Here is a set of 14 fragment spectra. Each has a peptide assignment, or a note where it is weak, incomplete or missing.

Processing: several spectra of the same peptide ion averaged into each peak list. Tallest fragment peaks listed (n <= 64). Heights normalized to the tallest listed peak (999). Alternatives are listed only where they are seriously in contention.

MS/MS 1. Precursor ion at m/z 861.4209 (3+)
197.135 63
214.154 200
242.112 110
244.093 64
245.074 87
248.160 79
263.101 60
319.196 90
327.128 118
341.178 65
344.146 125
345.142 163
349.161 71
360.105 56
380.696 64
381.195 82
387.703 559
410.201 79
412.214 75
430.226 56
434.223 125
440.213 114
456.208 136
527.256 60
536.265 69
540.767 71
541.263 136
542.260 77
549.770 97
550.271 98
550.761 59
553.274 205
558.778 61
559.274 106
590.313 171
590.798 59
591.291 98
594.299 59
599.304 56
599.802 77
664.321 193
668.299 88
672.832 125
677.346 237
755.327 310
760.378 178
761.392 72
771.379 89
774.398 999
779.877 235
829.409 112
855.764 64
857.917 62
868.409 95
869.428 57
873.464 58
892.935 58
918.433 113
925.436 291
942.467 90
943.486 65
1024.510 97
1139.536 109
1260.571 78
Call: QIFDSRGNPTVEVDVGLSDGSYAR (prob. 90%)
Order not shown by the fragments: Q1-S5, R6-N8, P9-T10, V11-E12, G20-R24
Marked peaks:
214.154 → a2
344.146 → EVD internal
412.214 → NPTV internal
549.770 → b10-H2O++
550.271 → b10-NH3++
553.274 → y5
558.778 → b10++
591.291 → b5
599.304 → b11-H2O++
599.802 → b11-NH3++
664.321 → b12-NH3++
668.299 → y6
672.832 → b12++
755.327 → y7
771.379 → b14-NH3++
779.877 → b14++
829.409 → b15++
855.764 → precursor-NH3+++
857.917 → b16++
868.409 → y8
918.433 → b8
925.436 → y9
1024.510 → y10
1139.536 → y11

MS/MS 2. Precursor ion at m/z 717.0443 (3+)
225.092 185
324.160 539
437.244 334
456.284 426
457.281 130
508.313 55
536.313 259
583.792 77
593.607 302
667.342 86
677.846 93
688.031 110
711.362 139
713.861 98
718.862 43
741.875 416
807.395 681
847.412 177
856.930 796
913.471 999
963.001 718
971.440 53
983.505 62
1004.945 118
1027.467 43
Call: SHVIVMGATNRPN[Deamidated]SIDPALR (prob. 75%); SHVIVMGATN[Deamidated]RPNSIDPALR (prob. 15%)
Marked peaks, taking the likeliest candidate:
225.092 → b2
324.160 → b3
437.244 → b4
456.284 → y4
457.281 → y4 iso1
508.313 → a5
536.313 → b5
583.792 → b11++
667.342 → b6
677.846 → y12++
688.031 → y19+++
711.362 → precursor-NH3+++
741.875 → y14++
807.395 → y15++
847.412 → b16++
856.930 → y16++
913.471 → y17++
963.001 → y18++
983.505 → y9

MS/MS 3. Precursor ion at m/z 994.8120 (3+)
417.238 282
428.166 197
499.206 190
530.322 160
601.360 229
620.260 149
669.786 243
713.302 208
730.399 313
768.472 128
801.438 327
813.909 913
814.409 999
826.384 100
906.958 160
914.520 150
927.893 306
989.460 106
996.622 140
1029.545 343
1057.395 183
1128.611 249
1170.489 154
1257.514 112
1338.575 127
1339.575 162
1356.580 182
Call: TGYTGEDGFEISVPSENAVDLAEAILER (prob. 90%)
Order not shown by the fragments: T1-E10, P14-A18, L26-R28
Marked peaks:
417.238 → y3
428.166 → PSEN internal
499.206 → PSENA internal
530.322 → y4
601.360 → y5
730.399 → y6
801.438 → y7
813.909 → y15++
814.409 → y15++ iso1
906.958 → y17++
914.520 → y8
1029.545 → y9
1057.395 → b10
1128.611 → y10
1170.489 → b11
1257.514 → b12
1338.575 → b13-H2O
1339.575 → b13-H2O iso1
1356.580 → b13

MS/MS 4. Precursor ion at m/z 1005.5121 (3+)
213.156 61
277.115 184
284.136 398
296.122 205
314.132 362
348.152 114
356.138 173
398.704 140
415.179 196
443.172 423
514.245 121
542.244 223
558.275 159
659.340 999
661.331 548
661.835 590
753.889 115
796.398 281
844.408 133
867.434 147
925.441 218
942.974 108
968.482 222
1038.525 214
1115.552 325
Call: SPEEVFEALKNQTVDLVFTAHPTQSAR (prob. 90%)
Order not shown by the fragments: S1-E3, F6-K10, N11-D15, L16-V17, P22-R27
Marked peaks:
213.156 → LV internal
277.115 → FE internal
296.122 → b3-H2O
314.132 → b3
348.152 → FEA internal
356.138 → PEE internal
398.704 → y7++
415.179 → a4
443.172 → b4
514.245 → a5
542.244 → b5
558.275 → y10++
659.340 → y6
796.398 → y7
844.408 → b15++
867.434 → y8
942.974 → y17++
968.482 → y9
1115.552 → y10

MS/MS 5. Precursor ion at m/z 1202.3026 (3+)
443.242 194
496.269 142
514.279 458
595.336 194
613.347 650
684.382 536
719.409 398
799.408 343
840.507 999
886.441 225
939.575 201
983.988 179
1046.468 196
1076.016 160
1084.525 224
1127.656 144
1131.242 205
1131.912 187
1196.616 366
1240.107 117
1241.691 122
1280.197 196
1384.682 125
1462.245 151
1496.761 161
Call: TLVEAVADSC[Carbamidomethyl]PEAFIHIISNPVNSTVPIAAEVLK (prob. 90%)
Order not shown by the fragments: T1-E4, P11-I18, S19-N20, P21-V22, S24-T25, P27-K34
Marked peaks:
443.242 → b4
496.269 → b5-H2O
514.279 → b5
595.336 → b6-H2O
613.347 → b6
684.382 → b7
719.409 → y14++
799.408 → b8
840.507 → y8
886.441 → b9
939.575 → y9
983.988 → b18++
1046.468 → b10
1076.016 → b20-NH3++
1084.525 → b20++
1127.656 → y11
1196.616 → precursor-NH3+++
1241.691 → y12
1280.197 → y24++
1496.761 → y28++

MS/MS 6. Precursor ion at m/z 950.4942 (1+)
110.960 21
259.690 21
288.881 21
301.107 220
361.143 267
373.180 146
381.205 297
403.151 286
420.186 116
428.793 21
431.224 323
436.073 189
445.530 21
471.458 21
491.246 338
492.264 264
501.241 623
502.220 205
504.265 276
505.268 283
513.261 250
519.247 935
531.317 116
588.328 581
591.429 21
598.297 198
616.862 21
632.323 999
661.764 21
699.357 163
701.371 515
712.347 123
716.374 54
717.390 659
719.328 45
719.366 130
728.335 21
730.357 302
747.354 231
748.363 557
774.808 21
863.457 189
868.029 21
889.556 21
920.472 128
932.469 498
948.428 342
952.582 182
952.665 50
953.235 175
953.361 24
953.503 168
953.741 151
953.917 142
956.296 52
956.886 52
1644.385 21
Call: SFQGVLDGK (prob. 99%)
Order not shown by the fragments: G8-K9
Marked peaks:
403.151 → b4-NH3
420.186 → b4
501.241 → b5-H2O
502.220 → b5-NH3
519.247 → b5
531.317 → y5
588.328 → y6
632.323 → b6
699.357 → y7-NH3
716.374 → y7
719.366 → a7
730.357 → b7-NH3
747.354 → b7
863.457 → y8
932.469 → precursor-H2O

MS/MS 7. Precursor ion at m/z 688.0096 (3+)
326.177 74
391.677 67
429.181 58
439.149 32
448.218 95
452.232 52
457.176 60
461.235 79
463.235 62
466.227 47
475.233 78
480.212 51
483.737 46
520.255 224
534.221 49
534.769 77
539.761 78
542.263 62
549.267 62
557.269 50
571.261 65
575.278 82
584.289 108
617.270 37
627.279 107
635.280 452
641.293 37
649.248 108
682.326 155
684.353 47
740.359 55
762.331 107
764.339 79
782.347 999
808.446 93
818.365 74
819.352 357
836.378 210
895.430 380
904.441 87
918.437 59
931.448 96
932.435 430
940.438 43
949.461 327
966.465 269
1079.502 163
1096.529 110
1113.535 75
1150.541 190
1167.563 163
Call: QVGEHDLGLFAIFDGHLGH (prob. 99%)
Order not shown by the fragments: Q1-G8, L17-H19
Marked peaks:
326.177 → y3
391.677 → y7++
439.149 → GEHD internal
448.218 → y8++
457.176 → FDGH internal
463.235 → y4
466.227 → b9-H2O++
475.233 → b9++
483.737 → y9++
520.255 → y5
534.221 → b5-NH3
539.761 → b10-H2O++
557.269 → y10++
575.278 → b11-H2O++
584.289 → b11++
617.270 → y6-H2O
635.280 → y6
649.248 → b6-NH3
682.326 → precursor-NH3+++
762.331 → b7-NH3
764.339 → y7-H2O
782.347 → y7
818.365 → b8-H2O
819.352 → b8-NH3
836.378 → b8
895.430 → y8
931.448 → b9-H2O
932.435 → b9-NH3
949.461 → b9
966.465 → y9
1079.502 → b10-NH3
1096.529 → b10
1113.535 → y10
1150.541 → b11-NH3
1167.563 → b11

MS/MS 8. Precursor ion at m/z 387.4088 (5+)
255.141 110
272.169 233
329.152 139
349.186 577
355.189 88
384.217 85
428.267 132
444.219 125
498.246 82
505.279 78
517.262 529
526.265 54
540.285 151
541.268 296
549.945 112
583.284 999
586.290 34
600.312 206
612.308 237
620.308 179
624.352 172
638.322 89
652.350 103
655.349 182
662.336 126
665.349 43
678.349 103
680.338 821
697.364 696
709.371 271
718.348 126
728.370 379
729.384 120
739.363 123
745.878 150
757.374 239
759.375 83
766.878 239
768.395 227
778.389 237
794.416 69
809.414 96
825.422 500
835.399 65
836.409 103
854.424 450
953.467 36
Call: SAKPPGRPFGSGPPGDRPR (prob. 90%)
Order not shown by the fragments: S1-P4, P5-R7, P8-F9, G10-G12, G15-D16, P18-R19
Marked peaks:
255.141 → y2-NH3
272.169 → y2
329.152 → GDR internal
349.186 → y6++
384.217 → b4
428.267 → y3
498.246 → y10++
505.279 → PPGRP internal
517.262 → y15+++
526.265 → y4-NH3
583.284 → y5-NH3
600.312 → y5
612.308 → PGRPFG internal
620.308 → y12++
652.350 → PPGRPF internal
680.338 → y6-NH3
697.364 → y6
718.348 → y14-NH3++
766.878 → y15-NH3++
794.416 → y7

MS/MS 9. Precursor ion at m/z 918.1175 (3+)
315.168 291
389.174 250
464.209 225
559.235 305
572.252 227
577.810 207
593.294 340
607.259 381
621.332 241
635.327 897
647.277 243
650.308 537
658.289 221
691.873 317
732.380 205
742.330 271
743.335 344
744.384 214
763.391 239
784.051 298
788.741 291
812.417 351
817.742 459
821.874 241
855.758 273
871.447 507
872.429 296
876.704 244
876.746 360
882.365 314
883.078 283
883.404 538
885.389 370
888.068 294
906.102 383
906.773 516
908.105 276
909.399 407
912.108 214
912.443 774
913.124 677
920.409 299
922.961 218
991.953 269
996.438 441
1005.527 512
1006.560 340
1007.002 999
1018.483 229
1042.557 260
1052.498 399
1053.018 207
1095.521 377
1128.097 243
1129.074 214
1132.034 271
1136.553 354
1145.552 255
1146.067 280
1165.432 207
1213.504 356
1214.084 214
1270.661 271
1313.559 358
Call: STKPAATDVIGIDLGTTN[Deamidated]SC[Carbamidomethyl]VSVMEGK (prob. 90%)
Order not shown by the fragments: S1-V9, I10-I12, T16-N18, C20-V21, M24-K27
Marked peaks:
315.168 → y3-H2O
464.209 → y4
577.810 → b12++
635.327 → b13++
650.308 → y6
691.873 → b14++
742.330 → y14++
812.417 → b17-H2O++
871.447 → b9
909.399 → y8
912.108 → precursor-H2O+++
912.443 → precursor-NH3+++
996.438 → y9
1095.521 → b22++
1136.553 → b23-NH3++
1313.559 → y12

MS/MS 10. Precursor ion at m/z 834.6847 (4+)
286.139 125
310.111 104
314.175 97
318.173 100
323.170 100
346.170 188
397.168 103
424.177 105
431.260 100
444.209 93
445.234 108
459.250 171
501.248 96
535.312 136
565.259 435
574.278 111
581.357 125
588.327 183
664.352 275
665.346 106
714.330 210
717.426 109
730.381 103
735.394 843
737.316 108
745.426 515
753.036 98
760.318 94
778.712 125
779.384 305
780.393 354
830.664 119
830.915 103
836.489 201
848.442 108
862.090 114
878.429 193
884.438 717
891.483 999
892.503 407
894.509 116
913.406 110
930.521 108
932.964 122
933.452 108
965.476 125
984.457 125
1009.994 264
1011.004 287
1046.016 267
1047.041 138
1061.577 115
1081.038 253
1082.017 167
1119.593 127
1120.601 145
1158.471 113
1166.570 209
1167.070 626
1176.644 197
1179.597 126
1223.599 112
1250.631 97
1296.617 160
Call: SRPPPPLPSFVDPAHGDPPGAAGGGIGVAEFLGAK (prob. 90%)
Order not shown by the fragments: S1-L7, P8-V11, D12-D17, P19-G20, G27-V28, E30-K35
Marked peaks:
310.111 → HGD internal
318.173 → FLG internal
323.170 → PPGA internal
445.234 → LPSF internal
588.327 → b11++
664.352 → y6
665.346 → y6 iso1
717.426 → a7
735.394 → y7
745.426 → b7
884.438 → b17++
891.483 → y9
932.964 → b18++
933.452 → b18++ iso1
1009.994 → b20++
1061.577 → y11
1081.038 → b22++
1166.570 → b25++

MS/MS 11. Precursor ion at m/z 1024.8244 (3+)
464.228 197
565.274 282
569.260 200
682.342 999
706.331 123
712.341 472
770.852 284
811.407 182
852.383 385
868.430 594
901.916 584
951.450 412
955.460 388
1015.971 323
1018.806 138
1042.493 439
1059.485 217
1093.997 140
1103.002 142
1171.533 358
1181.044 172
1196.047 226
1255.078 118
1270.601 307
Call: RDPAEIPWGNFGAEYVVESSGVFTTTDK (prob. 99%)
Order not shown by the fragments: R1-E5, P7-A13, T25-K28
Marked peaks:
464.228 → y4
565.274 → y5
569.260 → b5
682.342 → b6
706.331 → b13++
712.341 → y6
770.852 → b14++
811.407 → y7
852.383 → b15++
868.430 → y8
901.916 → b16++
951.450 → b17++
955.460 → y9
1015.971 → b18++
1018.806 → precursor-H2O+++
1042.493 → y10
1059.485 → b19++
1093.997 → b20-H2O++
1103.002 → b20++
1171.533 → y11
1181.044 → b22++
1196.047 → y22++
1270.601 → y12

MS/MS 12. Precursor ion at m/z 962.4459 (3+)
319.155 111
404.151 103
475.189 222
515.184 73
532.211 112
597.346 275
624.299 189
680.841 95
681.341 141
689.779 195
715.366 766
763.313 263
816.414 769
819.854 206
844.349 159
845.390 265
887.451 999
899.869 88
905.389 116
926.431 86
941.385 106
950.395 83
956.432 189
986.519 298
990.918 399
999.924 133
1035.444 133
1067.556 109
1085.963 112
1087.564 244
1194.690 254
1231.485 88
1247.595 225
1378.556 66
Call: SMANAGPNTN[Deamidated]GSQFFIC[Carbamidomethyl]TVATPWLDGK (prob. 90%)
Order not shown by the fragments: S1-N4, P7-T9, N10-Q13, P22-L24, D25-K27
Marked peaks:
319.155 → y3
404.151 → b4
475.189 → b5
515.184 → b6-NH3
532.211 → b6
624.299 → y11++
680.841 → y12++
681.341 → y12++ iso1
715.366 → y6
816.414 → y7
844.349 → b9
887.451 → y8
956.432 → precursor-H2O+++
986.519 → y9
1087.564 → y10
1231.485 → b13
1247.595 → y11
1378.556 → b14

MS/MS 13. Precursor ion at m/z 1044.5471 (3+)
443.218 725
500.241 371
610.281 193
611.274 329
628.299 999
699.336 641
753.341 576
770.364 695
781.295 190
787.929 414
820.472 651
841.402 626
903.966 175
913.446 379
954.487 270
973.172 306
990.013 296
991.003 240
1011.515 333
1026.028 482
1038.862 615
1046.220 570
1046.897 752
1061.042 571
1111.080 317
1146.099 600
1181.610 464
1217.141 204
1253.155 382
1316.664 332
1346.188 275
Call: SQNLGQAAAAVAAATMTPISAAESVPANHLLR (prob. 90%)
Order not shown by the fragments: S1-L4, A10-V11, M16-T17, P18-V25, P26-R32
Marked peaks:
443.218 → b4
500.241 → b5
610.281 → b6-H2O
611.274 → b6-NH3
628.299 → b6
699.336 → b7
753.341 → b8-NH3
770.364 → b8
787.929 → y15++
820.472 → y7
841.402 → b9
903.966 → y17++
954.487 → y18++
990.013 → y19++
1011.515 → b11
1038.862 → precursor-NH3+++
1061.042 → y21++
1146.099 → y23++
1181.610 → y24++
1217.141 → y25++
1316.664 → y27++

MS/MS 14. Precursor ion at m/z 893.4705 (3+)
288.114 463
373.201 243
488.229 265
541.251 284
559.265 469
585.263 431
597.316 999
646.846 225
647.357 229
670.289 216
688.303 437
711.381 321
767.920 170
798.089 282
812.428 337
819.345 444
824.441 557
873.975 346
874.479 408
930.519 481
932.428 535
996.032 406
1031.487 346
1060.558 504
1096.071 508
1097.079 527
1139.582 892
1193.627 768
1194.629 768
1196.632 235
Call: TGEISAEMLVNLQVPWVILGHSER (prob. 90%)
Order not shown by the fragments: T1-E3, N11-Q13, P15-L19, G20-R24
Marked peaks:
288.114 → b3
488.229 → b5
541.251 → b6-H2O
559.265 → b6
585.263 → y5
597.316 → y10++
646.846 → y11++
647.357 → y11++ iso1
670.289 → b7-H2O
688.303 → b7
819.345 → b8
824.441 → y14++
873.975 → y15++
874.479 → y15++ iso1
930.519 → y16++
932.428 → b9
996.032 → y17++
1031.487 → b10
1060.558 → y18++
1096.071 → y19++
1139.582 → y20++
1193.627 → y10
1194.629 → y10 iso1

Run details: The biological source of the sample is Zea mays. The fragmentation method was CID.